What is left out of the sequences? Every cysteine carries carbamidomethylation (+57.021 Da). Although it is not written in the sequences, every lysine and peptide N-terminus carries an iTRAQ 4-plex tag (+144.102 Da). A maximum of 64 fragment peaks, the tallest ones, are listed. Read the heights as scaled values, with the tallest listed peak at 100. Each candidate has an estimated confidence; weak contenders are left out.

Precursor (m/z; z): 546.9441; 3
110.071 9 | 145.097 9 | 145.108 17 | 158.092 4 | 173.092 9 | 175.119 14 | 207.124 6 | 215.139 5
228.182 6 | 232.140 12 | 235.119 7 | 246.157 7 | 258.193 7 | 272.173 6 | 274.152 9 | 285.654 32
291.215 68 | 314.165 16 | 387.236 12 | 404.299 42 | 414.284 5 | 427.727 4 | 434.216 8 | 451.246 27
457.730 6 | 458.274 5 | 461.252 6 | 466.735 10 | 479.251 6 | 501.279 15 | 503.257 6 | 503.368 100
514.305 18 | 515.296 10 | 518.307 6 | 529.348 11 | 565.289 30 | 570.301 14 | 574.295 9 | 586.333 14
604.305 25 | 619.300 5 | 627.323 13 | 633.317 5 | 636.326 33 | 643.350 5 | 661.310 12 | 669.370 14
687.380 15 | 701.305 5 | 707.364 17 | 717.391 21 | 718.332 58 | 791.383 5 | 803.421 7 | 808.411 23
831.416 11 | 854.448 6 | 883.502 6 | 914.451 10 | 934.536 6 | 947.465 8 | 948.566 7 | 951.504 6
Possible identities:
* LENCGITAANCK (prob. 99%)
PTMs: only the fixed ones
Molecular formula: C61[13C]6H115N19[15N]2O22S2
Calculated monoisotopic mass: 1637.8109 Da
Error: -0.3 ppm
Explained intensity: 41%
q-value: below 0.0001
Protein match: Ribonuclease inhibitor (Rnh1, Q91VI7)
Species: Mus musculus
Neutral mass: 1637.810 Da
Identified fragments: [(145.11, "intact tag"), (258.19, "b1"), (291.22, "y1"), (387.24, "b2"), (434.22, "y2-NH3"), (451.25, "y2"), (461.25, "y7 2+"), (501.28, "b3"), (565.29, "y3"), (619.30, "y4-NH3"), (633.32, "a4"), (636.33, "y4"), (661.31, "b4"), (701.31, "b5-NH3"), (707.36, "y5"), (718.33, "b5"), (791.38, "y6-NH3"), (803.42, "a6"), (808.41, "y6"), (831.42, "b6"), (914.45, "b7-H2O")]

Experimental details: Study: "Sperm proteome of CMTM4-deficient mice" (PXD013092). Species of origin: Mus musculus. Experimental condition: material: sperm; itraq mix: Cmtm4 knockout and wild type. The protein sample was treated with trypsin for digestion. Run on Q Exactive.